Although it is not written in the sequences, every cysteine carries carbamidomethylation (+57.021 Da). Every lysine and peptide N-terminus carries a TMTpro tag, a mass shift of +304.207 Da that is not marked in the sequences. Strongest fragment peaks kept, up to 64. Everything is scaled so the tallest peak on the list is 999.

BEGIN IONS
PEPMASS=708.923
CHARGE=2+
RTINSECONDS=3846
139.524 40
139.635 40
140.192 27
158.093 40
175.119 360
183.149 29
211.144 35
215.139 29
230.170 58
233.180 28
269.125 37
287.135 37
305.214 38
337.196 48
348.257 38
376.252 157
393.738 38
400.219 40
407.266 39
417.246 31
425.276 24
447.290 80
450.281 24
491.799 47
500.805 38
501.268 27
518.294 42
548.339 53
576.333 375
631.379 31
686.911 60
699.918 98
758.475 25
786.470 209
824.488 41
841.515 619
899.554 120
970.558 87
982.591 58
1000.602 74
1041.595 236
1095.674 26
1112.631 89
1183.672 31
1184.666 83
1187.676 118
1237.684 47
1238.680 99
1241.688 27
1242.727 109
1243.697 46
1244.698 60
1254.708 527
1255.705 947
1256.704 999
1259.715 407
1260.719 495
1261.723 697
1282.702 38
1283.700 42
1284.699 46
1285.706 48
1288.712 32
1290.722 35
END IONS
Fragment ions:
- 841.52: y7
- 576.33: b3
- 175.12: y1
- 1041.60: y9
- 786.47: b5
- 376.25: b1
- 899.55: b6
- 1242.73: b9
- 699.92: precursor-H2O^2
- 970.56: y8
- 447.29: b2
- 1000.60: b7
- 982.59: b7-H2O
- 548.34: a3
- 518.29: y4
- 824.49: y7-NH3
- 400.22: y3-NH3
- 158.09: y1-NH3
- 305.21: intact tag
- 348.26: a1
- 287.14: y2-NH3
- 631.38: y5
- 417.25: y3
- 501.27: y4-NH3
- 1095.67: b8-H2O
- 758.48: a5
- 425.28: int PLLT
First choice: AAEPLLTLER (0.99)
Mods: only the fixed ones
Chemical formula: C57[13C]7H110N14[15N]2O19
Monoisotopic mass: 1415.8309 Da
Bond coverage: 7 of 9
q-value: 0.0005
Protein match: Ribosome quality control complex subunit NEMF (Nemf, Q8CCP0)
Location: 160-169
Taxon: Mus musculus
Measured neutral mass: 1415.831 Da
Residues the ladder does not order: P4-L5, L8-E9

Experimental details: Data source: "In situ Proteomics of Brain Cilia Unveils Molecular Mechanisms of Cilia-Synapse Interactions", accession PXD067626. Derived from Mus musculus. Sample conditions: extract: streptavidin-enriched biotinylated proteins; fraction: fraction 4. The digestion used trypsin. Fragmentation used: HCD.